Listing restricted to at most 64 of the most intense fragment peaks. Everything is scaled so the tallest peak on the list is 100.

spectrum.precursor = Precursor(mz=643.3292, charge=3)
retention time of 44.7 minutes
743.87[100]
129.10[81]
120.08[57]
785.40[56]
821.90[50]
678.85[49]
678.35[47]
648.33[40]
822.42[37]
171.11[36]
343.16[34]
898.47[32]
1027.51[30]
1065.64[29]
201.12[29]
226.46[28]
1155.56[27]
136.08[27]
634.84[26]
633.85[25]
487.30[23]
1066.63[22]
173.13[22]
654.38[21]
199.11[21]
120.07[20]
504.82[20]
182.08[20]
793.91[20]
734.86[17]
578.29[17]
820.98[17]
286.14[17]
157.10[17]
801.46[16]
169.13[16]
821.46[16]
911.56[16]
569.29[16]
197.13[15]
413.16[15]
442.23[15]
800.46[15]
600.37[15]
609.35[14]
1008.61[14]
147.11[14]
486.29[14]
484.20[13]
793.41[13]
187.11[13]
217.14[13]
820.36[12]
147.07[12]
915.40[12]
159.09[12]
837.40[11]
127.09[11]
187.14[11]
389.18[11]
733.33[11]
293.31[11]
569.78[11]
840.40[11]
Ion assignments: 648.33 -> y6 | 785.40 -> y7 +H | 898.47 -> y8 +L | 1027.51 -> y9 +E | 1155.56 -> y10 +Q | 578.29 -> y10++ | 634.84 -> y11++ +L | 678.35 -> y12++ +S | 743.87 -> y13++ +M | 793.41 -> y14++ +V | 821.90 -> y15++ +G | 286.14 -> b3 +GDI | 343.16 -> b4 +G | 442.23 -> b5 +V | 569.29 -> y10-H2O++ | 569.78 -> y10-NH3++ | 734.86 -> y13-H2O++ | 678.85 -> y12++ 13C | 793.91 -> y14++ 13C
Best hit: GDIGVMSLQELHSELGSR
Chance of being right: 0.90
Formula: C80H134N24O29S | Mass error: +9.8 ppm | Explained intensity: 41% | Backbone bonds with an ion: 10 of 17 | Measured neutral mass: 1926.966 Da

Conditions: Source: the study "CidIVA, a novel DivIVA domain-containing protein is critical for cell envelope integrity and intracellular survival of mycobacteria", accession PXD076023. Recorded for this sample: organism: Mycobacterium smegmatis; material: cell lysate immunoprecipitate; treatment: anti-FLAG pull-down; time: 12 h growth. Digestion protease: trypsin. Tandem mass spectra were obtained on orbitrap by means of HCD fragmentation.